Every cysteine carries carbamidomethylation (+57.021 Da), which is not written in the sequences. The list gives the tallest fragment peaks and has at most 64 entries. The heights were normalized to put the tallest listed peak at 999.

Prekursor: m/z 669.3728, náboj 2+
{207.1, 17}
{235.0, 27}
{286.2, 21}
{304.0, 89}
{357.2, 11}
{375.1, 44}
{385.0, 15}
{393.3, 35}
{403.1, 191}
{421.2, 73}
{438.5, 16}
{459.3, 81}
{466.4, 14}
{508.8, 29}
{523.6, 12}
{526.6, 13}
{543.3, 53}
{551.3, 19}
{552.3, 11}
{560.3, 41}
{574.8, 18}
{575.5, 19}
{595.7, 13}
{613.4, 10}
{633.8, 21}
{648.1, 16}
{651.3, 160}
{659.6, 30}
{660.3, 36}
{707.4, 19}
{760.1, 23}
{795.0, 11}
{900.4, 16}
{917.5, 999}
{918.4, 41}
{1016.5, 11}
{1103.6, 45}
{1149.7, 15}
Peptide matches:
1. FSSVPLFNTAVR [99%]
Formula: C62H96N16O17
Calculated mass: 1336.7139 Da
Error: +12.8 ppm
Matched intensity: 74%
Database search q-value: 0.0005
Protein match: Os03g0282900 protein (Os03g0282900, Q0DSX5)
Taxon: Oryza sativa
Order not fixed by the main ion series: F1-S2, P5-F7, N8-R12
Peaks accounted for:
a2	207.1
b2	235.0
b3-18	304.0
a4	393.3
b4-18	403.1
b4	421.2
y8(2+)	459.3
y9(2+)	508.8
y5	560.3
prec-18(2+)	660.3
y8	917.5
y8 iso1	918.4
y10	1103.6

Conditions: The biological material was derived from Oryza sativa. Conditions of this sample: material: undifferentiated cultured cells; extract: tryptic digest; fraction: IEF fraction 5. The protease used was trypsin. Data acquired on LTQ Orbitrap. Fragments were measured at unit resolution, so match them within 0.5 m/z.